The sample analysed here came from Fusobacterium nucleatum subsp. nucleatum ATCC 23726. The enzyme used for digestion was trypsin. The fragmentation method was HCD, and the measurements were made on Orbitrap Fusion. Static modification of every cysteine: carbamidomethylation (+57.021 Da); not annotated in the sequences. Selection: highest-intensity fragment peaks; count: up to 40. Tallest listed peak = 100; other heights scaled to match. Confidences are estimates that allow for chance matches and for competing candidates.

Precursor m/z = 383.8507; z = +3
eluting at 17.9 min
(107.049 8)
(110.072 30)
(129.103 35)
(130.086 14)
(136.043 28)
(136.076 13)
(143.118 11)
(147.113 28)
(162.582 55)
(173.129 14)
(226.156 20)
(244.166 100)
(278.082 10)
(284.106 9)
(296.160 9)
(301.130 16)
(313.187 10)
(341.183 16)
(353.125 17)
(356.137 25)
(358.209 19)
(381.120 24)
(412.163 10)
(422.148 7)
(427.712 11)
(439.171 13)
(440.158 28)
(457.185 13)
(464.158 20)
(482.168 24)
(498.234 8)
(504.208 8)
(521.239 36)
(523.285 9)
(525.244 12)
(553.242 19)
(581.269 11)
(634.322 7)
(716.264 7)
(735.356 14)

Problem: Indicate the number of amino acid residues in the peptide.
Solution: It has 9 residues.

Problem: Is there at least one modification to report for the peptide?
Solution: Yes, the peptide has dioxidation on M6.

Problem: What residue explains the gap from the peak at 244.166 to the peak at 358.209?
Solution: The gap amounts to 114.043; the matching residue is asparagine (N) at residue mass 114.043.

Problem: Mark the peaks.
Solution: 147.113: y1+, 244.166: y2+, 358.209: y3+, 521.239: y4+, 634.322: y5+, 129.103: y1-H2O+, 130.086: y1-NH3+, 226.156: y2-H2O+, 341.183: y3-NH3+, 504.208: y4-NH3+, 427.712: y7-H2O++, 110.072: H immonium, 136.076: Y immonium

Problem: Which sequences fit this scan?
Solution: NYHTLM(diox)NPK
Conf.: 0.90
Other possibilities: none

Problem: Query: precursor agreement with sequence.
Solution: The calculated m/z is 383.8501, so the error is +1.6 ppm.

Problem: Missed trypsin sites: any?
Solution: No missed sites.

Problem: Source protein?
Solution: Major outer membrane protein (HMPREF0397_1003, D5RCR8), residues 114 to 122.

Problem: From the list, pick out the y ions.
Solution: y1, y2, y3, y4 and y5.